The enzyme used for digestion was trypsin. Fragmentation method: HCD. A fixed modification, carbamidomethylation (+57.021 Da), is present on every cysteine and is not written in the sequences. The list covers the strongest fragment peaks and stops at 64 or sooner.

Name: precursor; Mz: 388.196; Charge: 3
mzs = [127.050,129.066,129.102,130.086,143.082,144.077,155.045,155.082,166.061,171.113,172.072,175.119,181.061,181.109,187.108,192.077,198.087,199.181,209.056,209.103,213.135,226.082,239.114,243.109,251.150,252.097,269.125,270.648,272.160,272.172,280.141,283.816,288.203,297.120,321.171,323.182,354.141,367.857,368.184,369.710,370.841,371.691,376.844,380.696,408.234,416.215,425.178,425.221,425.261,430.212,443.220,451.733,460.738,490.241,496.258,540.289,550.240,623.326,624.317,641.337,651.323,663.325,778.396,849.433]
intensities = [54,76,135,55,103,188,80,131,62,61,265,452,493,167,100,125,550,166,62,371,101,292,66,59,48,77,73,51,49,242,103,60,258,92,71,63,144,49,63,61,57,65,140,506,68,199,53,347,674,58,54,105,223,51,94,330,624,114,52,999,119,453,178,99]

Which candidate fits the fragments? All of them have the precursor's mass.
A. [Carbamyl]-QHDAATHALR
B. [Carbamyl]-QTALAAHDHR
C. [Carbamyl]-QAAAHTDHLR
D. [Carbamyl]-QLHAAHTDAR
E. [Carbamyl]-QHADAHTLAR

Answer C: [Carbamyl]-QAAAHTDHLR.

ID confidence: 0.99
Annotated peaks:
143.08 → internal AA
144.08 → a(1)
172.07 → b(1)
175.12 → y(1)
181.11 → internal AH-CO
209.10 → internal AH
213.14 → y(3)^2
226.08 → b(2)-NH3
239.11 → internal HT
243.11 → b(2)
251.15 → internal HL
270.65 → y(4)^2
280.14 → internal AAH
283.82 → y(7)^3
288.20 → y(2)
297.12 → b(3)-NH3
321.17 → y(5)^2
354.14 → internal HTD
380.70 → y(6)-H2O^2
408.23 → y(3)-NH3
416.22 → y(7)-H2O^2
425.18 → internal AHTD
425.22 → y(7)^2
425.26 → y(3)
451.73 → y(8)-H2O^2
460.74 → y(8)^2
496.26 → y(9)^2
540.29 → y(4)
623.33 → y(5)-H2O
641.34 → y(5)
778.40 → y(6)
849.43 → y(7)